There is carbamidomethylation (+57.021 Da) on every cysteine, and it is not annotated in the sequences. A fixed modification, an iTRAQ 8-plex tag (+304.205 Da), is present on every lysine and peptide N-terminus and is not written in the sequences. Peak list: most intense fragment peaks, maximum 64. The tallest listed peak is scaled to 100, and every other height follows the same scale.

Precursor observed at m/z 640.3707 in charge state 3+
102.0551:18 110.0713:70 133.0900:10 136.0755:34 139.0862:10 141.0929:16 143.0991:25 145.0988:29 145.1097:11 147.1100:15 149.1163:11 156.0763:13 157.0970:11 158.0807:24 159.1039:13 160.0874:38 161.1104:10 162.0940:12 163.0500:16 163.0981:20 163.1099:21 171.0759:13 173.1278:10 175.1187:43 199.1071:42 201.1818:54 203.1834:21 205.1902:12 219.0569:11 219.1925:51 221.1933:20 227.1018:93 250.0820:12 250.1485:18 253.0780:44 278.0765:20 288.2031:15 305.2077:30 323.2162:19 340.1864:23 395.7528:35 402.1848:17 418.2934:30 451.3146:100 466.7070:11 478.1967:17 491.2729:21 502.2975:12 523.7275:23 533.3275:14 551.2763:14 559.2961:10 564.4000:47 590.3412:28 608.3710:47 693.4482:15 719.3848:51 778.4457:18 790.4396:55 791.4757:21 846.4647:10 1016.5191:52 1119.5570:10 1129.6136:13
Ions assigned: 102.0551 (imm E), 340.1864 (PEL internal), 395.7528 (y4(2+)), 451.3146 (y1), 491.2729 (b2), 564.4000 (y2), 590.3412 (b3), 693.4482 (y3), 719.3848 (b4), 790.4396 (b5), 1016.5191 (b7), 1129.6136 (b8)
Peptide: GEVEAPELPEIK
Chance of being right: 0.99
Elemental formula: C72[13C]14H143N19[15N]2O27
Calculated monoisotopic mass: 1918.0873 Da
Precursor mass error: +1.6 ppm
Taxon: Penaeus vannamei
Measured neutral mass: 1918.090 Da

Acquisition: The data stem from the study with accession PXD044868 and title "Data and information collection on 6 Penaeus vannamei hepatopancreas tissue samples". The biological source of the sample is Penaeus vannamei. Conditions of this sample: material: hepatopancreas; treatment: white spot syndrome virus infection; time: 12 h post infection. Proteins were cut into peptides with trypsin. The instrument used was Q Exactive HF.